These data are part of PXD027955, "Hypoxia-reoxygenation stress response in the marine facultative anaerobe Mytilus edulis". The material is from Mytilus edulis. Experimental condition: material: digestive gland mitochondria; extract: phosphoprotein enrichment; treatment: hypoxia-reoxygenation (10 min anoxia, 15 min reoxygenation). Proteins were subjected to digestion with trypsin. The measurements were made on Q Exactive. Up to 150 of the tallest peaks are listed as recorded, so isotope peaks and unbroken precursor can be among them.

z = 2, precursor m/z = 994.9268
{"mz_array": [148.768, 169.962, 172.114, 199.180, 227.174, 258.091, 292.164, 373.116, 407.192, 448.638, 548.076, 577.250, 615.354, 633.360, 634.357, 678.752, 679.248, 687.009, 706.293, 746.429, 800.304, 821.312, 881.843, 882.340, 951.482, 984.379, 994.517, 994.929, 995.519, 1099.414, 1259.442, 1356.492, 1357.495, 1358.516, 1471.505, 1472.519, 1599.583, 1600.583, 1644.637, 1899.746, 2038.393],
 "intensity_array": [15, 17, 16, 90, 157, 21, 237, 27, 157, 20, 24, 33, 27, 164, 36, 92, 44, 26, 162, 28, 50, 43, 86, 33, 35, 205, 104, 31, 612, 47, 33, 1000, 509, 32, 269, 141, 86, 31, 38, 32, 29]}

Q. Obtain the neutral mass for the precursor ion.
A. That works out to 1987.839 Da: (m/z − 1.00728) × 2.

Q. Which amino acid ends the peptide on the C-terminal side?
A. Residue: arginine (R).

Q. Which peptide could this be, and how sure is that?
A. ILYKDPC(+57.02)DYDENQC(+57.02)R
Assignment confidence: 99%
Other contenders: none

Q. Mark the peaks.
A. y4 at 577.250 | y5 at 706.293 | y6 at 821.312 | y7 at 984.379 | y8 at 1099.414 | y9 at 1259.442 | y10 at 1356.492 | y10++ at 678.752 | y11 at 1471.505 | y12++ at 800.304 | y13++ at 881.843 | b2 at 227.174 | b5 at 633.360 | b5-H2O at 615.354 | a2 at 199.180 | prec++ at 994.929 | internal PC(+57.02) at 258.091 | internal YK at 292.164 | internal DPC(+57.02) at 373.116 | internal YKD at 407.192 | y10++ isotope at 679.248 | y13++ isotope at 882.340 | y10 isotope at 1357.495 | y11 isotope at 1472.519

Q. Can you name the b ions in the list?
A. b2 and b5.

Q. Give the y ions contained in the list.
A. y4, y5, y6, y7, y8, y9, y10, y11, y12 and y13.

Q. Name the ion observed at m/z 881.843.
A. The ion y13++ accounts for m/z 881.843: the last 13 residues (YKDPCDYDENQCR), charge 2+.

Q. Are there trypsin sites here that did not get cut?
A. The chain stayed uncut after K4, which makes 1.